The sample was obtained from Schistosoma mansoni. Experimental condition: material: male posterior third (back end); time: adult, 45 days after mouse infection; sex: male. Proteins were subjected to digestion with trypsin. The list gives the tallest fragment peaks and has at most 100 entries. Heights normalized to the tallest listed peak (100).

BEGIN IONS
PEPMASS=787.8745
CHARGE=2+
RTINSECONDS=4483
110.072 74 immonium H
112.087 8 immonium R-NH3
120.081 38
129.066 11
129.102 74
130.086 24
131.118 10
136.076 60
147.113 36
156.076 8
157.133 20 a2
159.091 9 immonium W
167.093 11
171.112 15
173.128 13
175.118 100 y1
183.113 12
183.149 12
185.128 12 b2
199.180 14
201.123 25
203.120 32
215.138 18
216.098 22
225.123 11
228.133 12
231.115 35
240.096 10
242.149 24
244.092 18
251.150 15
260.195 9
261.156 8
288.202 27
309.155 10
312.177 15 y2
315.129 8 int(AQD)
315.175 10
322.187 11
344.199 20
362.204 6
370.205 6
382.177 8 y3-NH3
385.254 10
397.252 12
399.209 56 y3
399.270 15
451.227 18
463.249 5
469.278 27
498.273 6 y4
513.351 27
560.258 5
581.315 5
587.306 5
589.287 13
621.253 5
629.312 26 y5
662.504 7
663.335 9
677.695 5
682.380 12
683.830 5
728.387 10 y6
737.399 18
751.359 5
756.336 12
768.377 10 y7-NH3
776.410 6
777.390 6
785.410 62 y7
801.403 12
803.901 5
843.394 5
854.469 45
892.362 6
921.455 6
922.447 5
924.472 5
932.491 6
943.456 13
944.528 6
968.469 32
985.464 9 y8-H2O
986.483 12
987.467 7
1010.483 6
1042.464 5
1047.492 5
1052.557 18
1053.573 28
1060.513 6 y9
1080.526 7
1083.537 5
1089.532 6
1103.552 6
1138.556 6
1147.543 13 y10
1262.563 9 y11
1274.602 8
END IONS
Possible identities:
1) LAQDSGW(+31.99)GVMVSHR (strong, 90%)
Molecular formula: C66H103N21O22S; Monoisotopic mass: 1573.7307 Da; Explained intensity: 28%; Backbone bonds with an ion: 11 of 13; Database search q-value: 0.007; Observed mass: 1573.734 Da